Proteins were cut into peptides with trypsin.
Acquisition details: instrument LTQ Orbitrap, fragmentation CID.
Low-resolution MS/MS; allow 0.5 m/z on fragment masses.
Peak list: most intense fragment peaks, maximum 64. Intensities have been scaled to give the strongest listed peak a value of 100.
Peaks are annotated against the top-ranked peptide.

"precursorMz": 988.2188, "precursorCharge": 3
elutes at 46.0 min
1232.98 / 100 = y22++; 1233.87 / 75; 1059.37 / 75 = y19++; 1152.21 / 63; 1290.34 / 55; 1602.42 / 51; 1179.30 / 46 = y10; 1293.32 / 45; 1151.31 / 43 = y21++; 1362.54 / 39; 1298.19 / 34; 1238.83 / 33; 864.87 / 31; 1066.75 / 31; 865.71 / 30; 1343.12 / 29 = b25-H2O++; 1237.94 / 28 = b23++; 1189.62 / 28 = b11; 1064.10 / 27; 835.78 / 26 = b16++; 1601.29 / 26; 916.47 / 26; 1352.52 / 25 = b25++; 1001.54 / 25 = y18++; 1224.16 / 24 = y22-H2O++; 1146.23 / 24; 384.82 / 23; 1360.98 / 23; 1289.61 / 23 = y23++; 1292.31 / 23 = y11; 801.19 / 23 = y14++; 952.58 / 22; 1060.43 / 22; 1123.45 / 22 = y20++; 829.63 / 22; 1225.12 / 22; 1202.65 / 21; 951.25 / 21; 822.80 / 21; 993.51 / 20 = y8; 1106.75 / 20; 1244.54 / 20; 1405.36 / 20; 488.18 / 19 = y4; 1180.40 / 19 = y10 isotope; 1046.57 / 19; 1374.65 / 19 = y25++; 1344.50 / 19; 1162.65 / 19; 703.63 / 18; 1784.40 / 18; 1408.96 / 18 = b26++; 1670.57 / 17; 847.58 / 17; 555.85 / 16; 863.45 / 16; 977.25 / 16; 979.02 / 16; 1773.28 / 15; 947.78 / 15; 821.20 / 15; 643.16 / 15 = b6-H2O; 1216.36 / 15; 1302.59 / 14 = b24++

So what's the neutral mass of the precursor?
2961.635 Da, which is the difference m/z − 1.00728 multiplied by 3.

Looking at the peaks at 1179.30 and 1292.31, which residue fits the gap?
The residue matching the gap of 113.01 is leucine or isoleucine (L/I), residue mass 113.08.

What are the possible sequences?
LTAVIYGKDVEATPVLLDAKDFDEVLK
Match probability: 99%

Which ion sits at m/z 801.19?
Ion y14++ is the peak at m/z 801.19: the last 14 residues (PVLLDAKDFDEVLK), charge 2+.